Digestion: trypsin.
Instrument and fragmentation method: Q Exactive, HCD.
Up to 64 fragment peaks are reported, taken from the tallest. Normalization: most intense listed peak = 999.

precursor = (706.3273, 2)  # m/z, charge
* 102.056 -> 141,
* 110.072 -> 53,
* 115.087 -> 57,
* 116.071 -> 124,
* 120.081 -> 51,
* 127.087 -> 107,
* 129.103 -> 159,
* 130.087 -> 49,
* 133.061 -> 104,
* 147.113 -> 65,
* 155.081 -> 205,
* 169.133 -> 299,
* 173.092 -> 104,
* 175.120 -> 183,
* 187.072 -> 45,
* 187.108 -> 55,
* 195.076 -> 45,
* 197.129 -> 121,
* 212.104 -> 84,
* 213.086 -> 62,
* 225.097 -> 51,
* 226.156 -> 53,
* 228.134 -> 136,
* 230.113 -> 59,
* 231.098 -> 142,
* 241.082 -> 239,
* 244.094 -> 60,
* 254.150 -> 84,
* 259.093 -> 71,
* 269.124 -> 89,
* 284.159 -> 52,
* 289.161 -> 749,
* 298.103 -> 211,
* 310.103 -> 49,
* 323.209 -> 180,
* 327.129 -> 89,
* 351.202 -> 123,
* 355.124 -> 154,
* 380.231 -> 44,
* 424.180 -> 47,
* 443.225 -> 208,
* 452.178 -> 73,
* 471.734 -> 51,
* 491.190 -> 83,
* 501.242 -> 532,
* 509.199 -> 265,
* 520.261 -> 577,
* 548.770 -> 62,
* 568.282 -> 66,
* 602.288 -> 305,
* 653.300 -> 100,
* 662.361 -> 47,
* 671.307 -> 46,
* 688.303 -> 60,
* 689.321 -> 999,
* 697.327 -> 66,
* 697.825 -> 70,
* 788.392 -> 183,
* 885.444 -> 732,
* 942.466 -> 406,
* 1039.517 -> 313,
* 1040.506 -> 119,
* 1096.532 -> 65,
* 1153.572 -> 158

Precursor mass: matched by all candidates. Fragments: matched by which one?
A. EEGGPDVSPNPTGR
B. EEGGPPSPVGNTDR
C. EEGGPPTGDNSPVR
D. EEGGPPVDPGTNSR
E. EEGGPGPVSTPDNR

Answer: E
Matches (b and y ions) = 9 for A, 9 for B, 9 for C, 9 for D and 16 for E.

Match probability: 99%
Annotation: 175.12: y1 | 289.16: y2 | 501.24: y4 | 602.29: y5 | 689.32: y6 | 788.39: y7 | 885.44: y8 | 443.23: y8++ | 942.47: y9 | 471.73: y9++ | 1039.52: y10 | 520.26: y10++ | 1096.53: y11 | 548.77: y11++ | 1153.57: y12 | 259.09: b2 | 671.31: y6-H2O | 568.28: y12-H2O++ | 241.08: b2-H2O | 298.10: b3-H2O | 355.12: b4-H2O | 452.18: b5-H2O | 509.20: b6-H2O | 102.06: a1 | 231.10: a2 | 697.33: p-H2O++ | 127.09: internal-GP-CO | 155.08: internal-GP | 169.13: internal-PV-CO | 187.07: internal-EG | 187.11: internal-VS | 197.13: internal-PV | 212.10: internal-GGP | 213.09: internal-PD | 244.09: internal-EGG | 254.15: internal-GPV | 269.12: internal-GGPG | 284.16: internal-PVS | 327.13: internal-PDN | 351.20: internal-PGPV | 697.83: p-H2O++ isotope